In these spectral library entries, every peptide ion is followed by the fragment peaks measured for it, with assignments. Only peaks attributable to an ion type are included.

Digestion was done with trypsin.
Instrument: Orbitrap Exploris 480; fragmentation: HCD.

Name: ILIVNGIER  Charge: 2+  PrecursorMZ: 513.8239
800.467 1.000 y7, 687.382 0.721 y6, 199.182 0.612 a2, 588.313 0.480 y5, 227.177 0.473 b2
913.554 0.229 y8, 185.166 0.096 internal-IV-CO, 474.272 0.091 y4, 175.119 0.082 y1, 340.262 0.074 b3
213.160 0.059 internal-IV, 571.287 0.045 y5-NH3, 783.446 0.038 y7-NH3, 287.139 0.021 y2-NH3, 102.056 0.021 imm(E)
Reliability: high

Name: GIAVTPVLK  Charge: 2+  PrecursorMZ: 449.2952
143.119 1.000 a2, 727.476 0.577 y7, 171.114 0.377 b2, 456.320 0.283 y4, 557.369 0.264 y5
656.431 0.201 y6, 242.152 0.119 b3, 260.198 0.066 y2, 197.130 0.064 internal-PV, 310.214 0.044 internal-PVL
440.287 0.038 parent-H2O^2+, 298.177 0.036 internal-VTP, 272.164 0.036 internal-AVT, 169.134 0.035 internal-PV-CO, 147.114 0.031 y1
411.263 0.031 internal-TPVL, 709.467 0.030 y7-H2O, 539.357 0.029 y5-H2O, 201.125 0.026 internal-VT, 355.236 0.024 y7-H2O^2+
129.103 0.022 y1-H2O, 638.421 0.017 y6-H2O, 130.087 0.016 y1-NH3, 359.268 0.012 y3, 242.186 0.012 y2-H2O
Reliability: high

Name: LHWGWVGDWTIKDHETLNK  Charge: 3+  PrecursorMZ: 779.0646
251.152 1.000 b2, 1043.521 0.613 y17^2+ isotope, 1043.028 0.441 y17^2+, 950.482 0.368 y16^2+ isotope, 741.377 0.255 y6
437.232 0.250 b3, 129.103 0.235 y1-H2O, 110.072 0.225 imm(H), 223.157 0.222 a2, 949.981 0.218 y16^2+
159.093 0.187 imm(W), 1034.520 0.152 y17-NH3^2+, 261.158 0.143 y2, 984.515 0.128 y8, 856.421 0.123 y7
828.929 0.115 y14^2+ isotope, 430.191 0.110 internal-WGW, 828.426 0.101 y14^2+, 147.113 0.101 y1, 951.465 0.097 b8
1556.786 0.087 y13, 475.295 0.078 y4, 1097.597 0.078 y9, 1198.669 0.075 y10, 244.109 0.068 internal-WG
692.869 0.065 y11^2+, 921.462 0.063 y15^2+, 1034.020 0.057 y17-H2O^2+, 324.147 0.057 internal-HW, 940.972 0.056 y16-H2O^2+
680.333 0.055 b5, 773.394 0.048 parent-NH3^3+, 1384.723 0.047 y11, 724.368 0.042 y6-NH3, 130.087 0.038 y1-NH3
529.259 0.038 internal-WGWV, 374.242 0.037 y3, 912.951 0.037 y15-NH3^2+, 604.328 0.036 y5, 494.252 0.035 b4
838.395 0.033 y7-H2O
Reliability: high

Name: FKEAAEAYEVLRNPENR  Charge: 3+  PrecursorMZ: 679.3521
880.938 1.000 y15^2+, 816.416 0.436 y14^2+, 780.893 0.196 y13^2+, 630.326 0.175 y16^3+, 745.377 0.129 y12^2+
276.172 0.129 b2, 405.216 0.092 b3, 871.936 0.089 y15-H2O^2+, 120.082 0.071 imm(F), 289.164 0.050 y2
175.120 0.038 y1, 944.986 0.032 y16^2+, 136.077 0.026 imm(Y), 645.338 0.025 y10^2+, 499.282 0.023 y8^2+
259.148 0.022 b2-NH3, 476.256 0.019 b4, 1472.720 0.019 y12-NH3, 673.348 0.017 parent-H2O^3+, 515.256 0.017 y4
212.104 0.013 internal-NP
Reliability: high

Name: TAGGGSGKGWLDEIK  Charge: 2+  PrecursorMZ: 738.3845
652.339 1.000 y13^2+, 129.103 0.544 y1-H2O, 145.098 0.500 a2, 147.114 0.492 y1, 860.453 0.419 y7
260.198 0.401 y2, 1303.676 0.337 y13, 687.860 0.331 y14^2+, 1216.568 0.318 b13, 173.093 0.315 b2
729.375 0.262 parent-H2O^2+, 130.087 0.213 y1-NH3, 1087.529 0.188 b12, 623.823 0.179 y12^2+, 1045.572 0.172 y9
1329.660 0.169 b14, 617.351 0.136 y5, 504.271 0.130 y4, 389.242 0.114 y3, 371.231 0.113 y3-H2O
859.409 0.112 b10, 608.787 0.111 b13^2+, 230.115 0.107 b3, 595.309 0.095 y11^2+, 1132.608 0.095 y10
1189.624 0.094 y11, 1246.658 0.090 y12, 673.319 0.085 b9, 544.261 0.084 b12^2+, 212.104 0.084 b3-H2O
470.201 0.083 b7-H2O, 972.489 0.083 b11, 102.056 0.083 imm(E), 616.309 0.082 b8
Reliability: high

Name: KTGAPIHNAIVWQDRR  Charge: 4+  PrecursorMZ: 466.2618
647.846 1.000 y10^2+, 579.316 0.833 y9^2+, 752.915 0.828 y12^2+, 502.280 0.726 y12^3+, 110.072 0.676 imm(H)
432.232 0.461 y10^3+, 175.120 0.404 y1, 166.115 0.386 y2^2+, 522.294 0.310 y8^2+, 462.007 0.273 parent-NH3^4+
331.224 0.230 y2, 704.388 0.225 y11^2+, 568.347 0.206 b6, 486.779 0.158 y7^2+, 101.072 0.150 imm(Q)
226.121 0.144 internal-GAP, 551.321 0.141 b6-NH3, 462.257 0.129 parent-NH3^4+ isotope
Reliability: high